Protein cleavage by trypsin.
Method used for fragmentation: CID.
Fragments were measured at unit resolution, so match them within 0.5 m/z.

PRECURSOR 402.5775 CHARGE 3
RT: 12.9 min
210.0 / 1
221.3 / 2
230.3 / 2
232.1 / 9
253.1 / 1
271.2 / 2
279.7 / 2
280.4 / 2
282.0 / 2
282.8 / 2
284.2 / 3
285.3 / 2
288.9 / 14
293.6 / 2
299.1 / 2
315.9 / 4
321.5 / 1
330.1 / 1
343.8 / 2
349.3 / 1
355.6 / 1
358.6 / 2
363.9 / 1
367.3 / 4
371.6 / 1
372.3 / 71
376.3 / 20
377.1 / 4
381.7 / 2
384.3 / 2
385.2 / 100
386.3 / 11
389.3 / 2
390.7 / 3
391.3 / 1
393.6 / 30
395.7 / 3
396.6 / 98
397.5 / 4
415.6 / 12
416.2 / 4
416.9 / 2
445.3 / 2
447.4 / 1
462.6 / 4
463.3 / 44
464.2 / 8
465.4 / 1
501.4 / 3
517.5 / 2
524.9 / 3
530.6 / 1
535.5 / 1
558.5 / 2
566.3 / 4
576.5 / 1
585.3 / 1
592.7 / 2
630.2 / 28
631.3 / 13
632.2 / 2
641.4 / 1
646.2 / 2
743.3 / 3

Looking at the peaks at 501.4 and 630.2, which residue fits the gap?
Observed 128.8, residue mass 129.0, matched to glutamate (E).

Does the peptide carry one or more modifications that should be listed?
Yes. Modification list: a TMT 6/10/11-plex tag on the N-terminus and a TMT 6/10/11-plex tag on K7.

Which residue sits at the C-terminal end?
Lysine, symbol K.

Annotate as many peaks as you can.
232.1: y2^2+
288.9: y3^2+
315.9: b4^2+
372.3: b5^2+ or b2
376.3: y1
396.6: precursor-H2O^3+
415.6: b6^2+
463.3: y2
464.2: y2 isotope
501.4: b3
630.2: b4
631.3: b4 isotope
743.3: b5

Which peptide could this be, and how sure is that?
(+229.16)-AAEELSK(+229.16)
Match probability: 0.90

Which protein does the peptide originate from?
Programmed cell death 6-interacting protein (PDCD6IP, Q8WUM4), residues 42 to 48.